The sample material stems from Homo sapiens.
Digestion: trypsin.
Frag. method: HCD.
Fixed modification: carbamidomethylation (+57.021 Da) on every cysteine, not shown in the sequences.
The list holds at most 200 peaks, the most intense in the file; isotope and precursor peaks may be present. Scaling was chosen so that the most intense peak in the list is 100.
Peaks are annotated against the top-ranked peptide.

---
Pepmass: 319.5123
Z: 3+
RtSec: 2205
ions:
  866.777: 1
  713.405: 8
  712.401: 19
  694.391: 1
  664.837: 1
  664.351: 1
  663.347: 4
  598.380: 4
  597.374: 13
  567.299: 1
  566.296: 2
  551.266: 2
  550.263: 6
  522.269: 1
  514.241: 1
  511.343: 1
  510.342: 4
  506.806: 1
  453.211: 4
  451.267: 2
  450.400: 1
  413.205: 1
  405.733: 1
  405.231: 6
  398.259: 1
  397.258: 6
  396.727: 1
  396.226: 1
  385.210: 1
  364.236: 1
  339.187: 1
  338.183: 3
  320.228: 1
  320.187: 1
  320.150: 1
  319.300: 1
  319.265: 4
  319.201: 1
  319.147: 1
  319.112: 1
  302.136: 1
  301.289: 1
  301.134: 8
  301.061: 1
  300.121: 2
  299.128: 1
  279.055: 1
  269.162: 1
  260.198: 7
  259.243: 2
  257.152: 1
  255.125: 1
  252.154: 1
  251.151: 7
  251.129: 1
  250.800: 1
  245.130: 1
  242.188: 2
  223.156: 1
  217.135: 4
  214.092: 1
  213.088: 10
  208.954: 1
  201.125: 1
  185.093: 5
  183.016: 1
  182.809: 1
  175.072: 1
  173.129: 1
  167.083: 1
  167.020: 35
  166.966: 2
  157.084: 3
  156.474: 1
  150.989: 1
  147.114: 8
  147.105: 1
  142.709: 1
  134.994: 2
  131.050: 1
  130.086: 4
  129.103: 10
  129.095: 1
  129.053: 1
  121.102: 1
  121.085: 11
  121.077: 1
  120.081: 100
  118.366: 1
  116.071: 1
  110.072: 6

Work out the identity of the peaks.
y1 +K: 147.114
y2 +L: 260.198
y3 +H: 397.258
y4 +L: 510.342
y5 +S: 597.374
y6 +N(deam): 712.401
y7++ +P: 405.231
b2 +FP: 245.130
y1-H2O: 129.103
y1-NH3: 130.086
y2-H2O: 242.188
y6-H2O: 694.391
y7-H2O++: 396.226
a2: 217.135
internal SL-CO: 173.129
internal PN(deam)-CO: 185.093
internal SL: 201.125
internal PN(deam): 213.088
internal LH-CO: 223.156
internal LH: 251.151
internal PN(deam)S: 300.121
internal SLH: 338.183
internal LHL: 364.236
internal PN(deam)SL: 413.205
internal SLHL: 451.267
internal N(deam)SLH: 453.211
internal PN(deam)SLH: 550.263
internal PN(deam)SLHL: 663.347
Imm-H: 110.072
Imm-F: 120.081
Imm-F M+1: 121.085
internal PN(deam) M+1: 214.092
internal LH M+1: 252.154
internal SLH M+1: 339.187
y7-H2O++ M+1: 396.727
y3 M+1: 398.259
y7++ M+1: 405.733
y4 M+1: 511.343
internal PN(deam)SLH M+1: 551.266
y5 M+1: 598.380
internal PN(deam)SLHL M+1: 664.351
y6 M+1: 713.405

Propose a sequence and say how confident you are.
FPN(deam)SLHLK, firm